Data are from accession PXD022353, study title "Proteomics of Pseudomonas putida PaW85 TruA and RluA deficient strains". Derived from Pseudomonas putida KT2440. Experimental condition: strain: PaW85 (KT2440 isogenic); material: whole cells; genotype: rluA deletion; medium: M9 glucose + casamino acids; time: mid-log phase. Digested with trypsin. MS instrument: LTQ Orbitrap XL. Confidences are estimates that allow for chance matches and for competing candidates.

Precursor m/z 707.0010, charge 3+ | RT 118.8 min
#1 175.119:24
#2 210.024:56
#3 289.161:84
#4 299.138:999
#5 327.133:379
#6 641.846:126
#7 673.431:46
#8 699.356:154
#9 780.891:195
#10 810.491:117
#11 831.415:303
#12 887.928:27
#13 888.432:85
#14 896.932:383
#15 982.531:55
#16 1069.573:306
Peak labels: 175.119 -> y1+ | 299.138 -> a2+ | 327.133 -> b2+ | 641.846 -> y12++ | 673.431 -> y6+ | 699.356 -> y13++ | 780.891 -> y14++ | 810.491 -> y7+ | 831.415 -> y15++ | 887.928 -> y16-H2O++ | 896.932 -> y16++ | 982.531 -> y9+ | 1069.573 -> y10+
Leading candidate: YYMTYDNVSGDHSGLKLR [good, 85%]; else YYMTYDNVSGDHSGIKLR [speculative, 10%]
Mass alone cannot separate the I and L versions.
Molecular formula: C93H139N25O30S; Calculated monoisotopic mass: 2117.9840 Da; Protein: Outer membrane protein H1 (oprH, Q88NM2); Protein positions: 78-95; Neutral mass: 2117.981 Da; Residues the ladder does not order: N7-V8, G10-D11, S13-L17